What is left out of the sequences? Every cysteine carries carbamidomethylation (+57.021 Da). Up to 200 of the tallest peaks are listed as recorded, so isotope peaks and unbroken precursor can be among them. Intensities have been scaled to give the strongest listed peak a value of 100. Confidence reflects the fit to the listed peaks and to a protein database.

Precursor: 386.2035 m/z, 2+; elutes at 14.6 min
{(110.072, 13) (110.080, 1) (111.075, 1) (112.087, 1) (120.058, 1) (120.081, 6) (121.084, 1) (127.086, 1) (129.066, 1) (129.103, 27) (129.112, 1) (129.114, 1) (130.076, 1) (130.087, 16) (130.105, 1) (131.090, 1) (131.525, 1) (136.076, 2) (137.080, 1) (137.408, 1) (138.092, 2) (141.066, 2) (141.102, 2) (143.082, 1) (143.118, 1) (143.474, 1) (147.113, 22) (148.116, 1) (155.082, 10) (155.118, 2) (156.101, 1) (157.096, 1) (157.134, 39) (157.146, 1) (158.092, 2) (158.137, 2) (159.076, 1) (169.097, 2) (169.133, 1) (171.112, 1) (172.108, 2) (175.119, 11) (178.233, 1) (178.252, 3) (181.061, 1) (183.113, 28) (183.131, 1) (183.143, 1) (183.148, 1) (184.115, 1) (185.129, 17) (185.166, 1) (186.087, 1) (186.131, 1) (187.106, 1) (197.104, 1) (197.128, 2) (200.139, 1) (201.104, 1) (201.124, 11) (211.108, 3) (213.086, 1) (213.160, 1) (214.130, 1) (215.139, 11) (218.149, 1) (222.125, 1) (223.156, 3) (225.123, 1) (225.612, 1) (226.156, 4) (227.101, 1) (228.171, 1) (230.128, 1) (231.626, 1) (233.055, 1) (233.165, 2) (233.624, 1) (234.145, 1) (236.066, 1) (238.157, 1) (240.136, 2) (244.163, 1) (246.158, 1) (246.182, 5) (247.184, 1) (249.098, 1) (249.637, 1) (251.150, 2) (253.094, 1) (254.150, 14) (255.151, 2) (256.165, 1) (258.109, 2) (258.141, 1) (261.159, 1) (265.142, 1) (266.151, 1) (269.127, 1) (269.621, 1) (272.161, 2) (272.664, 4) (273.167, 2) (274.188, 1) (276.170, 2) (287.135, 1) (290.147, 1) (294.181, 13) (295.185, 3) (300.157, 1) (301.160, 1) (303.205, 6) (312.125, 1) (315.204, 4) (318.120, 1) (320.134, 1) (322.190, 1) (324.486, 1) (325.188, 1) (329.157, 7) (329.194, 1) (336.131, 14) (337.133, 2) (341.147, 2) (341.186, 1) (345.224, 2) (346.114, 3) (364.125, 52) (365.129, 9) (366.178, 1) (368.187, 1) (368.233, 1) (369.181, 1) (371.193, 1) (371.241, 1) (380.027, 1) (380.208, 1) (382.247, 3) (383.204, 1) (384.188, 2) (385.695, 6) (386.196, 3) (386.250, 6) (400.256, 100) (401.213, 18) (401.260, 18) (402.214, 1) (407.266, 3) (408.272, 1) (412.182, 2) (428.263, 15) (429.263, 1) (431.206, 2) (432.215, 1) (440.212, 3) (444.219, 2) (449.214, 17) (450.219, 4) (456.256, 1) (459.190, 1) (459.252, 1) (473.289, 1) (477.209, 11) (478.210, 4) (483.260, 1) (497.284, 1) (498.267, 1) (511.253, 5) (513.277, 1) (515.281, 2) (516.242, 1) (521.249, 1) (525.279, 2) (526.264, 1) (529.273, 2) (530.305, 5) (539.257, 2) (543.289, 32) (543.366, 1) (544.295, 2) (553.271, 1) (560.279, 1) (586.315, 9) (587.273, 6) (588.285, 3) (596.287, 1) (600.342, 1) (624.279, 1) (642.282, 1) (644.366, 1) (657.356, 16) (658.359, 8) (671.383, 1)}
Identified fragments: -
Peptide call: unassigned

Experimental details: The biological material was derived from Moorella thermoacetica ATCC 39073. Proteins extracted with 1% SDS and 8 M urea, sonicated, trypsin digested, C18 spin column cleanup; EASY-nano-LC 1200 coupled to Orbitrap Fusion Lumos, DDA, label-free. Sample details: strain: ATCC 39073. Proteins were subjected to digestion with trypsin. Data were collected with HCD fragmentation on Orbitrap Fusion Lumos.